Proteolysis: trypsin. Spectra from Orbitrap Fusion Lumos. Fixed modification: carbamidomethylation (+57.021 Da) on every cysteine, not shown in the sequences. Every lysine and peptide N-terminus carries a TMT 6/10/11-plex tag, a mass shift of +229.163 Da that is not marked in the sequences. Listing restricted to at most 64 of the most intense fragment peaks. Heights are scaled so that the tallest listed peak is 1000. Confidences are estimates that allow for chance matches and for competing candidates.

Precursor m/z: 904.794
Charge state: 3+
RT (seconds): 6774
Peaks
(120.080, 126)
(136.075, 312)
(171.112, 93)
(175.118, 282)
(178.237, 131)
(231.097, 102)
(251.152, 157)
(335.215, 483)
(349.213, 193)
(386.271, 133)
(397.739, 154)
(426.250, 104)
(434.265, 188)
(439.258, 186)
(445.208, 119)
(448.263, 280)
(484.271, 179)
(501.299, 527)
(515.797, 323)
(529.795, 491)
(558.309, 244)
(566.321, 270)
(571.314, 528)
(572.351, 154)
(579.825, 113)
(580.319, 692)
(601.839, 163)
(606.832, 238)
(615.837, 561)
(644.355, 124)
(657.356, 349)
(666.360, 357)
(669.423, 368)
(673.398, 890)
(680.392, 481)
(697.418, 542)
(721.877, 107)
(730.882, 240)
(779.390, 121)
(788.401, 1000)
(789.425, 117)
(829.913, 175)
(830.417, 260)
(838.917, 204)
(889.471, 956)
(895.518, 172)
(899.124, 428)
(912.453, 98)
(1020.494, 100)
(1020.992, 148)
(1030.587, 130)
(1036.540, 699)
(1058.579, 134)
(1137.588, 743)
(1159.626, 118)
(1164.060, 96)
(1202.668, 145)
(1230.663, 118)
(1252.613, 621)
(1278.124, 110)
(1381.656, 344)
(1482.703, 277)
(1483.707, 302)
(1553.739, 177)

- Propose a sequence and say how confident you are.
  RDPVPTYTATEDTFTDTANLVR - 0.99

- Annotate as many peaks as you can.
  F immonium = 120.080; Y immonium = 136.075; y1 = 175.118; internal-TE = 231.097; b2++ = 251.152; b4++ = 349.213; b1 = 386.271; b5++ = 397.739; b6-H2O++ = 439.258; b6++ = 448.263; b2-NH3 = 484.271; b2 = 501.299; b7++ = 529.795; b8-H2O++ = 571.314; y5 = 572.351; b8++ = 580.319; b9-H2O++ = 606.832; b9++ = 615.837; b10-H2O++ = 657.356; b10++ = 666.360; a4 = 669.423; y6 = 673.398; b4-NH3 = 680.392; b4 = 697.418; b11-H2O++ = 721.877; b11++ = 730.882; b12-H2O++ = 779.390; b12++ = 788.401; b13-H2O++ = 829.913; b13-H2O++ 13C = 830.417; b13++ = 838.917; y8 = 889.471; b6 = 895.518; precursor-NH3+++ = 899.124; b14++ = 912.453; b16++ = 1020.494; b16++ 13C = 1020.992; a7 = 1030.587; y9 = 1036.540; b7 = 1058.579; y10 = 1137.588; b8 = 1159.626; y21++ = 1164.060; a9 = 1202.668; b9 = 1230.663; y11 = 1252.613; y12 = 1381.656; y13 = 1482.703; y13 13C = 1483.707; y14 = 1553.739

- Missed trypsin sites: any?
  Count: 1. Location: after R1.